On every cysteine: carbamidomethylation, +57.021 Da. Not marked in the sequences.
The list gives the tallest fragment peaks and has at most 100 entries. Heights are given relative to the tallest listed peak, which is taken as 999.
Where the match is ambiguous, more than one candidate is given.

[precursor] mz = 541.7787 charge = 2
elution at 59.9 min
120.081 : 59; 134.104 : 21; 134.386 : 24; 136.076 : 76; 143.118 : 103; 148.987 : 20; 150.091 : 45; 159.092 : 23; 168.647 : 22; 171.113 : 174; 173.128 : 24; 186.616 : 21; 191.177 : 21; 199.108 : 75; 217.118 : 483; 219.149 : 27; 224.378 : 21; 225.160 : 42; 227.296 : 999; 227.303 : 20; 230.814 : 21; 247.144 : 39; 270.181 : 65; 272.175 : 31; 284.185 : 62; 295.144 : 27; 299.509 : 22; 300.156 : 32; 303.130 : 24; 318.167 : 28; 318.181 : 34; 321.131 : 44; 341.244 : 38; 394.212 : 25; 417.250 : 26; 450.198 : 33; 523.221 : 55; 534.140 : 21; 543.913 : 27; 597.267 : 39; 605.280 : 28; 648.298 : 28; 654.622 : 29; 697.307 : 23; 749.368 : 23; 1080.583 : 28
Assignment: VAVFFSNTPT, 0.99
PTMs: none
Theoretical neutral mass: 1081.5444 Da
Neutral mass: 1081.543 Da
Specificity: one end was not made by the enzyme
Stretches of unproven order: V1-A2, F5-N7, P9-T10
Ions assigned: 217.118: y2+ +PT | 318.167: y3+ +T | 171.113: b2+ +VA | 270.181: b3+ +V | 417.250: b4+ +F | 199.108: y2-H2O+ | 300.156: y3-H2O+ | 648.298: y6-H2O+ | 143.118: a2+ | 303.130: SNT internal | 318.181: AVF internal | 394.212: VFF internal | 450.198: FSNT internal | 120.081: immonium F

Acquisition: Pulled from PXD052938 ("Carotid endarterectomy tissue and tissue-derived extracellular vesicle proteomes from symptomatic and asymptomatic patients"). The biological material was derived from Homo sapiens. Cleavage enzyme: trypsin. Mass spectrometer Orbitrap Exploris 480, fragmentation HCD.